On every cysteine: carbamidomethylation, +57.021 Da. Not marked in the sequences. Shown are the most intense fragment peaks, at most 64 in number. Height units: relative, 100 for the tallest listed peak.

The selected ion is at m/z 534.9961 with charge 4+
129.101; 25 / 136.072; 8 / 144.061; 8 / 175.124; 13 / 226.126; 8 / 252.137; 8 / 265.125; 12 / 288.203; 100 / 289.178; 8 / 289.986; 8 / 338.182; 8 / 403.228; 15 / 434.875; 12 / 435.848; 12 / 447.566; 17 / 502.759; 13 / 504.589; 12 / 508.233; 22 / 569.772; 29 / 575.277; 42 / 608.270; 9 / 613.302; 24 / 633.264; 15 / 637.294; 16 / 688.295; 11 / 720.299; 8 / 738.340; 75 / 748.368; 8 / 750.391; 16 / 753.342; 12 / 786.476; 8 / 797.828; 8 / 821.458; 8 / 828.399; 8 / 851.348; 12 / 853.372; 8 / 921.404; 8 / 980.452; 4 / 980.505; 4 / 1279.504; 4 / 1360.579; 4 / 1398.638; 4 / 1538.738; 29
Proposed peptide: SKYEEM[Oxidation]QSSANKYGDDLR
Posterior probability: 0.90
Modified residues: oxidation on M6 | Theoretical neutral mass: 2135.9430 Da | Mass error: +5.8 ppm | Explained intensity: 47% | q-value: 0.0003
Fragment assignments: y2 at 288.203; y3 at 403.228; b4 at 508.233; y10++ at 569.772; y5 at 575.277; y11++ at 613.302; b5 at 637.294; y6 at 738.340

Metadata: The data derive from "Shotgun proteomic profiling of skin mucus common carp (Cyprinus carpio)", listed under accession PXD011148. The sample derives from Cyprinus carpio. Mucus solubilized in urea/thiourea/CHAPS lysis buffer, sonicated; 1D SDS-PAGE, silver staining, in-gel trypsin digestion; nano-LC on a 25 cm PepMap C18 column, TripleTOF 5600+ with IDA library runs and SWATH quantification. Conditions of this sample: material: skin mucus; treatment: Ichthyophthirius multifiliis exposure by cohabitation; time: 9 days post-exposure; group: exposed 9 days. The sample was digested using trypsin. The measurements were made on TripleTOF 5600.